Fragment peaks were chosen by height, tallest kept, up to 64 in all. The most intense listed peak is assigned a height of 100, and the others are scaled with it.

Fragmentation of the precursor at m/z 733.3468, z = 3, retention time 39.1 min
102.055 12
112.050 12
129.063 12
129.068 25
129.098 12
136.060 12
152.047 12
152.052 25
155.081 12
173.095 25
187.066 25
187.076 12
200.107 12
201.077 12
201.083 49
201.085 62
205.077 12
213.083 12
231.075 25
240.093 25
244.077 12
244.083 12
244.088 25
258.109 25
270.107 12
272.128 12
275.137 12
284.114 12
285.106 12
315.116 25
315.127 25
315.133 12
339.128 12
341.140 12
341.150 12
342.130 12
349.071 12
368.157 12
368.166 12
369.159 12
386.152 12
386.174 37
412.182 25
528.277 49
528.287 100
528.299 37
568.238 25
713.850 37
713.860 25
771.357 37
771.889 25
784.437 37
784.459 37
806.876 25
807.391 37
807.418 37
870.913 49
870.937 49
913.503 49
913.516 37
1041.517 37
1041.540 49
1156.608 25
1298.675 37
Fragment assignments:
mz,ion
102.055,immonium E
173.095,a2
201.085,b2
258.109,internal EAG
272.128,b3
315.127,internal AGEG
528.287,y6
568.238,b7-18
713.860,y17(2+)
771.357,y18(2+)
784.437,y9
806.876,y19(2+)
870.913,y21(2+)
913.503,y10
1041.540,y12
Peptide call: AEAGEGAADGAAADGAEGAKPAAGGR
Assignment confidence: very likely
Molecular formula: C87H140N30O37 | Intensity explained: 34% | Bonds covered: 10 of 25 | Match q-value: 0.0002 | Protein match: C2H2-type domain-containing protein (CHLRE_03g152150v5, A8J2L0) | Position in protein: 170-195 | Protein's organism: Chlamydomonas reinhardtii | Residues the ladder does not order: A1-E2, G4-E5, G6-A7, G10-D14, G15-A16, G18-K20, P21-R26

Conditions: Origin (species): Chlamydomonas reinhardtii. The protease here was trypsin. The mass spectrometer used for acquisition was TripleTOF 5600.